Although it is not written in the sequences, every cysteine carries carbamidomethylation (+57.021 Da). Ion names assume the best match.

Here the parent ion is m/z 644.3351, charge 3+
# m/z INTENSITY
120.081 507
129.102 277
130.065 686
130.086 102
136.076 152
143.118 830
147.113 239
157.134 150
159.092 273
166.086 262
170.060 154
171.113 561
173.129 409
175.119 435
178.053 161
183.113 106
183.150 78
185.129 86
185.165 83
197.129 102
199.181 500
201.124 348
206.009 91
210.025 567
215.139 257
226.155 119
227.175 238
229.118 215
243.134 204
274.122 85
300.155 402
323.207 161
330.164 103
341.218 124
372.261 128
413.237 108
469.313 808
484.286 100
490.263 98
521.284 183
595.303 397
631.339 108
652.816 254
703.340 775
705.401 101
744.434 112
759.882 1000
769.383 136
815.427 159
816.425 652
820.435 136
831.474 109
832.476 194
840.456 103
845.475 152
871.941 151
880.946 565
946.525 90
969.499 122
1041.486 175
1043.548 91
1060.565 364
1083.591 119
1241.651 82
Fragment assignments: 175.119 (y1 +R) | 490.263 (y4 +LSD) | 815.427 (y7 +PVE) | 595.303 (y10++ +MSR) | 652.816 (y11++ +D) | 703.340 (y12++ +T) | 759.882 (y13++ +L) | 816.425 (y14++ +I) | 880.946 (y15++ +E) | 171.113 (b2 +GI) | 300.155 (b3 +E) | 413.237 (b4 +I) | 871.941 (y15-H2O++) | 143.118 (a2) | 330.164 (LTD internal)
Best hit: GIEILTDMSRPVELSDR, secure
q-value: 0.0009 | Measured neutral mass: 1929.983 Da | Order not fixed by the main ion series: G1-I2, M8-R10, P11-E13, L14-D16

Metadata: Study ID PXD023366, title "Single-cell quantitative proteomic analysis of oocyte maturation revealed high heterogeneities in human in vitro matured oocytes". The sample comes from Homo sapiens. Experimental condition: material: oocyte (single cell); time: metaphase II; treatment: in vitro maturation. The sample was digested using trypsin. These are HCD spectra acquired on Q Exactive HF.